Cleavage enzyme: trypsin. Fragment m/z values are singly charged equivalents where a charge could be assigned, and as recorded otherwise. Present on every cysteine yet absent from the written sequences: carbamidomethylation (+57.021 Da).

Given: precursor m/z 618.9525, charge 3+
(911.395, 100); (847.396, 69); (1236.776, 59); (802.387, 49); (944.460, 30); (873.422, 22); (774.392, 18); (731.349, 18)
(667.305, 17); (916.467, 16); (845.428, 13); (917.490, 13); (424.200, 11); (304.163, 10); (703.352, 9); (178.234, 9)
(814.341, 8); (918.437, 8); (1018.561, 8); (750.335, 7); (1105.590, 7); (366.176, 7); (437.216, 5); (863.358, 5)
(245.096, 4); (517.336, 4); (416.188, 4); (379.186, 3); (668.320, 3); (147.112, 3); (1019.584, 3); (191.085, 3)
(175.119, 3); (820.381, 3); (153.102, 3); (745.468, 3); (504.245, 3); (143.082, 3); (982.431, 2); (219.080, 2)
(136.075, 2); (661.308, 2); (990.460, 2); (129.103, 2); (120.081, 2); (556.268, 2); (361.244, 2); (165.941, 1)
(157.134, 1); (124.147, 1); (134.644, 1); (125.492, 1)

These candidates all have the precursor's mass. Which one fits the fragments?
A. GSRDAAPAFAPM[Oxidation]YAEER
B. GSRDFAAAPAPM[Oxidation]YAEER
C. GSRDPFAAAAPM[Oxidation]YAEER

Selected: C, GSRDPFAAAAPM[Oxidation]YAEER.

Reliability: confident, 99%
Fragment ions:
- y1, 175.119
- y2, 304.163
- y4, 504.245
- y5, 667.305
- y6, 814.341
- y7, 911.395
- y8, 982.431
- b4, 416.188
- b7, 731.349
- b7(2+), 366.176
- b8, 802.387
- b9, 873.422
- b9(2+), 437.216
- b10, 944.460
- y7-64, 847.396
- y8-64, 918.437
- a7, 703.352
- a8, 774.392
- a9, 845.428
- a10, 916.467
- int(AA), 143.082
- int(PM[Oxidation]), 245.096
- Imm-F, 120.081
- Imm-Y, 136.075